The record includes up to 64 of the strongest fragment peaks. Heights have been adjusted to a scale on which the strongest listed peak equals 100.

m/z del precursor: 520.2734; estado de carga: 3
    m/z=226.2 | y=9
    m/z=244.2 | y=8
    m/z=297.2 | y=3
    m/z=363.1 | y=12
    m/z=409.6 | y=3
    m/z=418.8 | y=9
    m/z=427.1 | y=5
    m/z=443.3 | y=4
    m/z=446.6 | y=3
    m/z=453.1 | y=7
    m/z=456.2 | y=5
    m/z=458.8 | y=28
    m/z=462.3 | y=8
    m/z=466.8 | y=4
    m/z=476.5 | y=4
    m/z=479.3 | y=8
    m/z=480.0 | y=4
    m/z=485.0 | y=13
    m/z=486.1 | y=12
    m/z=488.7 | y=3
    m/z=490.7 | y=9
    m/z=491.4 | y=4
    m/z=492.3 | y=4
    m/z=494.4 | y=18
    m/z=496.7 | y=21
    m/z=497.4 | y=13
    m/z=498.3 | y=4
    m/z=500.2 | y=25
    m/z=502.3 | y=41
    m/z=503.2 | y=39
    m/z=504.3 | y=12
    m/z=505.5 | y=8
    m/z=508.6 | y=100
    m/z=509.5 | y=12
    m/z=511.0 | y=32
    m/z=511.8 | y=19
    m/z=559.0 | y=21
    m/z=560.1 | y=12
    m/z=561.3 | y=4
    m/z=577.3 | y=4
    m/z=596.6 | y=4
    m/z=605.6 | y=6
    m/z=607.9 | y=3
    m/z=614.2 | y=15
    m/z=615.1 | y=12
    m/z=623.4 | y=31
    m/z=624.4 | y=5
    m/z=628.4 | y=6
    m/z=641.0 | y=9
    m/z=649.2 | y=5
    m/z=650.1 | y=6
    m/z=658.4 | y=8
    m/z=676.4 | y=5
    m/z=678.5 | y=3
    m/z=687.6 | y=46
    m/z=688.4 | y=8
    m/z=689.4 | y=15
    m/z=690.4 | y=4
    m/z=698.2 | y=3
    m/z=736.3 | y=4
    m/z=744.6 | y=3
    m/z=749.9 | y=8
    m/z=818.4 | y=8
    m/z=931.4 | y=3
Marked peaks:
| m/z | ion |
|---|---|
| 244.2 | y2 +PK |
| 689.4 | y6 |
| 818.4 | y7 +E |
| 931.4 | y8 +L |
| 559.0 | y10++ +GK |
| 623.4 | y11++ +E |
| 687.6 | y12++ +K |
| 458.8 | y12+++ |
| 744.6 | y13++ +N |
| 496.7 | y13+++ |
| 443.3 | b4 |
| 628.4 | b6 +GK |
| 607.9 | b11++ |
| 658.4 | b12++ +T |
| 226.2 | y2-H2O |
| 297.2 | b3-NH3 |
| 500.2 | b5 or b9++ |
| 690.4 | y6 13C |
First choice: ANKEGKLEEQSTPK
ID confidence: 99%
PTMs: none | Elemental formula: C65H111N19O25 | Precursor error: -0.9 ppm | Backbone bonds with an ion: 9 of 13 | Order not fixed by the main ion series: G5-K6, E9-S11, P13-K14

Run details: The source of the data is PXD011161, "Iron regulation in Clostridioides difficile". Origin (species): Clostridioides difficile 050-P50-2011. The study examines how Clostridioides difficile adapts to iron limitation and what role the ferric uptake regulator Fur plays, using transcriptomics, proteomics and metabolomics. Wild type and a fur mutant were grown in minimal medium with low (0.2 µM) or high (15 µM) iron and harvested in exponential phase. Recorded for this sample: material: cells (cytoplasmic proteome); genotype: wild type; treatment: low iron; dose: 0.2 µM iron; time: exponential growth phase; medium: Clostridium difficile minimal medium (CDMM). Proteins were proteolysed with trypsin. MS/MS on LTQ Orbitrap Elite, fragmentation by CID. Low-resolution MS/MS; allow 0.5 m/z on fragment masses.